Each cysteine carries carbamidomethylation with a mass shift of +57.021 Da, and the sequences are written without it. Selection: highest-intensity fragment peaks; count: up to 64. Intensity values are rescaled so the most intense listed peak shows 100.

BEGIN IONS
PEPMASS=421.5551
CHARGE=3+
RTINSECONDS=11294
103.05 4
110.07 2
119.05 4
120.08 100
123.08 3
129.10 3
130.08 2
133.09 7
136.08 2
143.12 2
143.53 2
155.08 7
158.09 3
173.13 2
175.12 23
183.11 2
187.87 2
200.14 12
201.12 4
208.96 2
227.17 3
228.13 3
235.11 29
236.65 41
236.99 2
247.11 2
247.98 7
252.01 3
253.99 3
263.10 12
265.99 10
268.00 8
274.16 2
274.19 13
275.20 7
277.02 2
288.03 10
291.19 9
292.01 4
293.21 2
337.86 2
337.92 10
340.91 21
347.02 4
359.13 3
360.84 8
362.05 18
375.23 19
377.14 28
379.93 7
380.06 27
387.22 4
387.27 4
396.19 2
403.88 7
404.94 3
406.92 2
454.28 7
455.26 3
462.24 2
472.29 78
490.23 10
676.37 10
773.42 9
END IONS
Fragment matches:
175.12 y1 +R
274.19 y2 +V
375.23 y3 +T
472.29 y4 +P
236.65 y4++
676.37 y6 +GF
773.42 y7 +P
387.22 y7++
263.10 b2 +DF
377.14 b3 +N
490.23 b4 +I
158.09 y1-NH3
454.28 y4-H2O
455.26 y4-NH3
228.13 y4-NH3++
359.13 b3-H2O
235.11 a2
462.24 a4
155.08 internal-PG
173.13 internal-TV-CO
183.11 internal-TV-H2O
201.12 internal-TV
120.08 Imm-F
Best hit: DFNIPGFPTVR (99%)
Modifications: none
Molecular formula: C59H87N15O16
Calculated monoisotopic mass: 1261.6455 Da
Error: -1.6 ppm
Bond coverage: 8 of 10
Protein: Sulfhydryl oxidase 1 (QSOX1, O00391)
Location: 112-122
Species: Homo sapiens
Order not shown by the fragments: D1-F2, G6-F7

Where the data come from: Species: Homo sapiens. Digestion of the proteins employed trypsin. Fragmentation mode: HCD.